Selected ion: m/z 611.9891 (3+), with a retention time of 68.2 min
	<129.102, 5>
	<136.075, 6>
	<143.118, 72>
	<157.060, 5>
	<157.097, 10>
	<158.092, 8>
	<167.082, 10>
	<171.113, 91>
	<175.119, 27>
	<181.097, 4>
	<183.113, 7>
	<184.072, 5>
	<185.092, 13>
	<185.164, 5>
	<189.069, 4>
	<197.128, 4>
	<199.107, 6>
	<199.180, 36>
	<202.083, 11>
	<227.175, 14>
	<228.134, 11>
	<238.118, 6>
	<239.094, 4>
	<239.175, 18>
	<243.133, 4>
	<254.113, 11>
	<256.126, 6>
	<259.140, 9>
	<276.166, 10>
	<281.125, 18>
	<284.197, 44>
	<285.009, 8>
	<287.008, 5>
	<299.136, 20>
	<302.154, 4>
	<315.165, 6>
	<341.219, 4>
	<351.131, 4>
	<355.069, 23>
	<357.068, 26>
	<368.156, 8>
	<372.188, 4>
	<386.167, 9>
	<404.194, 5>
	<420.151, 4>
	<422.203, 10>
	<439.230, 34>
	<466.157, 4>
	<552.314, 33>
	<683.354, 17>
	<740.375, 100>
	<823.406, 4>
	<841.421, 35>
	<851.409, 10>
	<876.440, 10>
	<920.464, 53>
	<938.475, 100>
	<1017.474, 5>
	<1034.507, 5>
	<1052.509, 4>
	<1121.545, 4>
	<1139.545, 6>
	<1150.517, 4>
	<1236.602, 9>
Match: AVIINSPSNPTGMIYTR (0.99)
Formula: C80H132N22O25S | Theoretical neutral mass: 1832.9455 Da | Mass error: +0.0 ppm | Matched intensity: 83% | Bonds covered: 13 of 16 | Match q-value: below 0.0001 | Protein: Aminotransferase (BG04_3691, A0A0B6AX63) | Order taken from the database: A1-V2, I4-S6
Fragment assignments: 740.38 [y6]; 938.48 [y8]; 171.11 [b2]; 143.12 [a2]; 920.46 [y8-H2O]; 284.20 [b3]; 199.18 [int II-CO]; 841.42 [y7]; 439.23 [y3]; 552.31 [y4]; 175.12 [y1]; 299.14 [int NSP]; 281.13 [int NSP-H2O]; 683.35 [y5]; 227.18 [int II]; 185.09 [int SP]; 202.08 [int NS]; 228.13 [int IN]; 276.17 [y2]; 422.20 [y3-NH3]; 157.10 [int SP-CO]; 167.08 [int SP-H2O]; 386.17 [int NSPS]; 1236.60 [y11]; 259.14 [y2-NH3]; 158.09 [y1-NH3]; 136.08 [immonium Y]; 315.17 [int INS]; 238.12 [int PTG-H2O]; 256.13 [int PTG]; 1139.55 [y10]; 199.11 [int PT]; 1034.51 [y9-H2O]; 184.07 [int NS-H2O]; 823.41 [y7-H2O]; 302.15 [int GMI]; 1121.55 [y10-H2O]; 181.10 [int PT-H2O]; 341.22 [int IIN]; 189.07 [int GM]; 1052.51 [y9]

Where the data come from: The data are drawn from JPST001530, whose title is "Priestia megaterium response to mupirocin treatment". The origin of the sample is Priestia megaterium NBRC 15308 = ATCC 14581. Experimental condition: strain: NBRC 15308 (ATCC 14581). Enzyme: trypsin. The peptides were measured on Q Exactive.